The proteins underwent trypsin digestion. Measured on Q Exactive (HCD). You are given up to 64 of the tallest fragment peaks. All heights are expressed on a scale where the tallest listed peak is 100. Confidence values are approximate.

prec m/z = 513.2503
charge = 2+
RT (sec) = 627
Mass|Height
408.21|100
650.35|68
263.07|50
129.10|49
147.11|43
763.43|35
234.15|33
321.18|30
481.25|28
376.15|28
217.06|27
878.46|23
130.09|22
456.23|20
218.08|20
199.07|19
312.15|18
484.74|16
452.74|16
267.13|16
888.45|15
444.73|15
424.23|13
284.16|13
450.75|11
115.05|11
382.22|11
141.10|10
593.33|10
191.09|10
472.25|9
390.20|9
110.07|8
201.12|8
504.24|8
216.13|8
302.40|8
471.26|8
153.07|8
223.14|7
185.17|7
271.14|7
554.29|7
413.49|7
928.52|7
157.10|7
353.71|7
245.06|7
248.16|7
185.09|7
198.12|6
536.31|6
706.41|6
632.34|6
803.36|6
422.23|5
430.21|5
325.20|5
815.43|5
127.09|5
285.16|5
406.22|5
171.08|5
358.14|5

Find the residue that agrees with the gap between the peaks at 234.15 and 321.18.
A gap of 87.03 fits serine (S), residue mass 87.03.

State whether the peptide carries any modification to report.
Yes, the following: oxidation on M1 and a diglycine remnant of ubiquitin on K4.

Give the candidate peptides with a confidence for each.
{"M(+15.99)DLK(+114.04)SSSK": "99%"}

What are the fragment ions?
147.11: y(1) +K; 234.15: y(2) +S; 321.18: y(3) +S; 408.21: y(4) +S; 650.35: y(5) +K(+114.04); 763.43: y(6) +L; 382.22: y(6)(2+); 878.46: y(7) +D; 263.07: b(2) +M(+15.99)D; 376.15: b(3) +L; 129.10: y(1)-H2O; 130.09: y(1)-NH3; 216.13: y(2)-H2O; 390.20: y(4)-H2O; 632.34: y(5)-H2O; 199.07: b(2)-CH4SO; 245.06: b(2)-H2O; 312.15: b(3)-CH4SO; 358.14: b(3)-H2O; 554.29: b(4)-CH4SO; 481.25: parent-CH4SO(2+); 504.24: parent-H2O(2+); 471.26: DLK(+114.04) internal